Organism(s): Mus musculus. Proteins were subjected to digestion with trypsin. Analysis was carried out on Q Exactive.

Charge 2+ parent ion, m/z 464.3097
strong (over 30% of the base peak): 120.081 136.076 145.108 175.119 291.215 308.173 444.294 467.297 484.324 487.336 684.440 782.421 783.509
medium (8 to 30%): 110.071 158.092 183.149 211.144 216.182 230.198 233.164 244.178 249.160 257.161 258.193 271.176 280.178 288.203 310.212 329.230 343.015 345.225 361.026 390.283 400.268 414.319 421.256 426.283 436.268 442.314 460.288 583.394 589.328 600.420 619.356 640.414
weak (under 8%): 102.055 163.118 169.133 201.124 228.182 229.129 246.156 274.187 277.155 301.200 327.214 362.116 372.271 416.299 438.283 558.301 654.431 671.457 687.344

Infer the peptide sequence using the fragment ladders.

The 2+ precursor ion, m/z 464.3097, has neutral mass 926.605 Da.

y ions, from the C-terminus, starting at water plus a proton (19.018):
y1 175.119: +156.101 = R
y2 274.187: +99.068 = V
y4 484.324: +210.137 = perhaps L/I + P (order unknown)
y5 583.394: +99.070 = V
y6 684.440: +101.046 = T
From the last y ion to the intact peptide (MH+): 243.17 = V with the terminal +144.10

b ladder, starting at 1.007 for a proton, read from the N-terminus:
b1 244.178: +243.171 = V with the terminal +144.10
b2 345.225: +101.047 = T
b3 444.294: +99.069 = V
b5 654.431: +210.137 = perhaps L/I + P (order unknown)
Gap from the last b ion to MH+ - H2O: 255.17 = perhaps R + V (order unknown)

Sequence with mass gaps: [+144.1021]-VTV{210.137}VR.

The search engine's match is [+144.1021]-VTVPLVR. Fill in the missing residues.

The gap of 210.137 is PL, calculated 210.137.
Total: 926.603 Da calculated, 926.605 Da from the precursor.

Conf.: 0.95
Peaks accounted for: cleaved tag (145.108) | y1-NH3+ (158.092) | y1+ (175.119) | a1+ (216.182) | b1+ (244.178) | y2-NH3+ (257.161) | y2+ (274.187) | int. VPL (310.212) | b2-H2O+ (327.214) | b2+ (345.225) | a3+ (416.299) | b3-H2O+ (426.283) | b3+ (444.294) | y4-NH3+ (467.297) | y4+ (484.324) | y5+ (583.394) | b5+ (654.431) | y6+ (684.440)